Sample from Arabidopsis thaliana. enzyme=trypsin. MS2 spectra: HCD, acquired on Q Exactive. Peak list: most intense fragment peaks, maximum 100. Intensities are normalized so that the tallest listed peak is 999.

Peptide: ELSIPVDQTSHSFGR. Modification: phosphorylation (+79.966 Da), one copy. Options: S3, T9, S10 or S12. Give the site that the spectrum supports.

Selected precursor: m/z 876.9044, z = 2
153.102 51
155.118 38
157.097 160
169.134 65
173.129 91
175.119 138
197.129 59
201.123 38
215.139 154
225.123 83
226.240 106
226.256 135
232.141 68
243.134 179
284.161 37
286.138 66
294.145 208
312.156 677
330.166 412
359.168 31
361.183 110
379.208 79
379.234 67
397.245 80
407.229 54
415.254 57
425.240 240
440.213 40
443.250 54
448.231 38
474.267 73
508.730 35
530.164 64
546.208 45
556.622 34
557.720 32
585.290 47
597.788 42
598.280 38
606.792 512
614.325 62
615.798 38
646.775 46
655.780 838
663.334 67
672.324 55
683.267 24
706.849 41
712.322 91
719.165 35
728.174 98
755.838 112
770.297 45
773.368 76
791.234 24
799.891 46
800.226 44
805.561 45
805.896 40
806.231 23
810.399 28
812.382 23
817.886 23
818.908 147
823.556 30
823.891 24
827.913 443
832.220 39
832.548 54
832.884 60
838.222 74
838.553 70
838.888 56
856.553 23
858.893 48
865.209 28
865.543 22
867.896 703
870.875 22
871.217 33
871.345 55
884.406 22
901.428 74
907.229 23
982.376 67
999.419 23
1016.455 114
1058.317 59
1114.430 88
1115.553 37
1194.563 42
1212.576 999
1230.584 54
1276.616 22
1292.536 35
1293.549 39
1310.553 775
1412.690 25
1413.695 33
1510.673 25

The modified site is S12, giving ELSIPVDQTSHS[Phospho]FGR. It is S12, and not S10, that fits y4+ at 546.208 and y5+ at 683.267. The fragment evidence, y4+ at 546.208, y5+ at 683.267 and y6+ at 770.297, agrees with S12 but not with T9. For b3+ at 330.166, y11++ at 655.780 and y11+ at 1310.553, S12 gives a match and placement on S3 gives none.

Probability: 0.99
What each peak is:
169.13 int PV-CO
173.13 int LS-CO
175.12 y1+
197.13 int PV
201.12 int LS
215.14 a2+
225.12 b2-H2O+
232.14 y2+
243.13 b2+
312.16 b3-H2O+
330.17 b3+
379.21 y3+
397.25 int SIPV
415.25 a4+
425.24 b4-H2O+
440.21 int PVDQ
443.25 b4+
448.23 y4-H3PO4+
508.73 y9-H3PO4++
546.21 y4+
557.72 y9++
585.29 y5-H3PO4+
606.79 y11-H3PO4++
646.78 y11-H2O++
655.78 y11++
663.33 y12-H3PO4++
672.32 y6-H3PO4+
683.27 y5+
706.85 y13-H3PO4++
712.32 y12++
755.84 y13++
770.30 y6+
773.37 y7-H3PO4+
812.38 y14++
827.91 prec-H3PO4++
867.90 prec-H2O++
871.35 y7+
901.43 y8-H3PO4+
982.38 y8-NH3+
1016.46 y9-H3PO4+
1114.43 y9+
1212.58 y11-H3PO4+
1276.62 b12-H3PO4+
1292.54 y11-H2O+
1293.55 y11-H2O+ isotope
1310.55 y11+
1412.69 y13-H3PO4+
1413.70 y13-H3PO4+ isotope
1510.67 y13+